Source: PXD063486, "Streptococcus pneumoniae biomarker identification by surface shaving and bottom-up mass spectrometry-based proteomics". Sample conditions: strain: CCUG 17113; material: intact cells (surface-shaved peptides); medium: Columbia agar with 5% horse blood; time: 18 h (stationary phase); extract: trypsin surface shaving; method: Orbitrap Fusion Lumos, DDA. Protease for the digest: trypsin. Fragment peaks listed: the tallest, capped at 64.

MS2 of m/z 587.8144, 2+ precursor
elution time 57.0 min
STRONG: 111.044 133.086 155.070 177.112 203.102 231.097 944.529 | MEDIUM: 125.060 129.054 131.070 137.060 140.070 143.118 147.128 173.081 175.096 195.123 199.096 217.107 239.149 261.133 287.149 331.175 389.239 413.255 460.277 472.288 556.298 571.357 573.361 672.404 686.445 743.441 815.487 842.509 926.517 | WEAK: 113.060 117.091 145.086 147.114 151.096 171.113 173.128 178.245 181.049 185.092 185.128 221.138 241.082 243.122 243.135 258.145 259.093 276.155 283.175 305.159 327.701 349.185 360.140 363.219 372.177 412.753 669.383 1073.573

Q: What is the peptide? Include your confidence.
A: TEEELLALEK
Certainty: secure, 99%

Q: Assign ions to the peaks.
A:
mz,ion
147.11,y1
276.16,y2
389.24,y3
460.28,y4
573.36,y5
686.45,y6
815.49,y7
944.53,y8
1073.57,y9
231.10,b2
360.14,b3
258.15,y2-H2O
926.52,y8-H2O
203.10,a2
372.18,internal EEL

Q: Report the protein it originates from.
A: Endo-alpha-N-acetylgalactosaminidase (SP_0368, Q2MGH6), residues 88 to 97.

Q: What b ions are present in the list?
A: b2 and b3.